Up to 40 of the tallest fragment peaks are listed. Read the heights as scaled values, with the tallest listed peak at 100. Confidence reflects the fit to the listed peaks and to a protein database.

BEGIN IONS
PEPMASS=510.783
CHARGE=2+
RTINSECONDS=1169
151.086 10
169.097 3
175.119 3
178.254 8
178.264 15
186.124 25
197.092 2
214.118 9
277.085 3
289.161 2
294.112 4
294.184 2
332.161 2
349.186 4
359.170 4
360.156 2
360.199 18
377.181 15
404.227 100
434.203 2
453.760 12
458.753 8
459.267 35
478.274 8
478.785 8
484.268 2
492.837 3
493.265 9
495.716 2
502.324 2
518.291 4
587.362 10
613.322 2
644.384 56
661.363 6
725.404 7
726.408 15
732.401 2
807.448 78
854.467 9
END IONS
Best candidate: NVYGKVANR [99%]
PTMs: none
Molecular formula: C44H73N15O13
Intensity explained: 76%
Cleavages seen: 8 of 8
Protein: Coronin-2B (CORO2B, Q9UQ03)
Position in protein: 19-27
Stretches of unproven order: none
Ion assignments: 175.12 is y1 +R | 289.16 is y2 +N | 360.20 is y3 +A | 459.27 is y4 +V | 587.36 is y5 +K | 294.18 is y5^2+ | 644.38 is y6 +G | 807.45 is y7 +Y | 404.23 is y7^2+ | 453.76 is y8^2+ +V | 214.12 is b2 +NV | 377.18 is b3 +Y | 434.20 is b4 +G | 661.36 is b6 +KV | 732.40 is b7 +A | 197.09 is b2-NH3 | 359.17 is b3-H2O | 360.16 is b3-NH3 | 186.12 is a2 | 349.19 is a3

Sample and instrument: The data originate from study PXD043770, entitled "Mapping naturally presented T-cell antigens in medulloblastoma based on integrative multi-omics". Material from Homo sapiens was analysed. Experimental condition: material: brain tumor tissue; clinical group: medulloblastoma; extract: HLA class I immunoprecipitation (W6/32). Data were acquired on peptides that had not been treated with a protease. The instrument was Orbitrap Fusion Lumos, and the fragmentation method was CID.